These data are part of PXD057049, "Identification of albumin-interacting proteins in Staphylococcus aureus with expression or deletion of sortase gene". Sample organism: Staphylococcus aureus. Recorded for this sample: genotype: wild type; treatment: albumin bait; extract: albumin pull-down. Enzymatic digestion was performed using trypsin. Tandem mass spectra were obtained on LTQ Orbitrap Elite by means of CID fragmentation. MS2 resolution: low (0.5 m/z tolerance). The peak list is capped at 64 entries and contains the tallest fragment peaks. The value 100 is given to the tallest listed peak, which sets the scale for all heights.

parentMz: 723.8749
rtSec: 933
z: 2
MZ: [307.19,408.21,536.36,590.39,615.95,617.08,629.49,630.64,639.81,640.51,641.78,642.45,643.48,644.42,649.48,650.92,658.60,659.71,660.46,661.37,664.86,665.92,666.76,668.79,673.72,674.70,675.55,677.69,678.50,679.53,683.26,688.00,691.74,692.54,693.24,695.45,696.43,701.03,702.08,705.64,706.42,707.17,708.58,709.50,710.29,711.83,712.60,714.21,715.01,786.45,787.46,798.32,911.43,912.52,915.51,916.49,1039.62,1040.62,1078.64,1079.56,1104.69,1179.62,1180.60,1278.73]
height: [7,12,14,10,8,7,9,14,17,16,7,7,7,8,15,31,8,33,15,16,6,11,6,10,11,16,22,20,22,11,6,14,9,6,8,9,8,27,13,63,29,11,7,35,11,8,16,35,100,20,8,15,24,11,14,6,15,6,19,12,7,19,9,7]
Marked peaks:
307.19 y2 +C[+57.0215]K
408.21 y3 +T
536.36 y4 +K
649.48 y5 +I
786.45 y6 +H
915.51 y7 +E
1078.64 y8 +Y
1179.62 y9 +T
590.39 y9++
1278.73 y10 +V
639.81 y10++
675.55 y11++ +A
661.37 b6
798.32 b7 +H
911.43 b8 +I
1039.62 b9 +K
650.92 b11++ +TC[+57.0215]
643.48 b6-H2O
644.42 b6-NH3
715.01 precursor-H2O++
787.46 y6 iso1
912.52 b8 iso1
916.49 y7 iso1
1040.62 b9 iso1
1079.56 y8 iso1
1180.60 y9 iso1
Best hit: PAVTYEHIKTC[+57.0215]K - 0.99
Modifications: carbamidomethylation on C11
Share of listed intensity explained: 44%
Protein: Queuine tRNA-ribosyltransferase (tgt, P66904)
Residues: 2-13
Observed mass: 1445.735 Da
Order not fixed by the main ion series: none